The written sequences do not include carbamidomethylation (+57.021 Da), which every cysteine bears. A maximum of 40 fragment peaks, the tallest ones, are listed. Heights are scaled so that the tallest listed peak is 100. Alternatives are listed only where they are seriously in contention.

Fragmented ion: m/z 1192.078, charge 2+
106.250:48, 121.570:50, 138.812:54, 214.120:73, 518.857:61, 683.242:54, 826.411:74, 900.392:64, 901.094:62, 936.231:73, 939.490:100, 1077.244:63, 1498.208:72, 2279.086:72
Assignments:
y_7: 826.411
y_8 +I: 939.490
b_2 +NV: 214.120
Proposed peptides:
#1 NVSSGNGVTEDAEAIIMSANYLK [tentative]
Precursor neutral mass: 2382.141 Da

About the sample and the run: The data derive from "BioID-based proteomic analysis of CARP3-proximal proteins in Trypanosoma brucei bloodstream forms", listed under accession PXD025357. The origin of the sample is Trypanosoma brucei. Conditions of this sample: material: cells; time: bloodstream form. Peptides were produced with trypsin as the protease. The mass spectrometer used for acquisition was Q Exactive. Note that fragments of known charge are reported as if singly charged.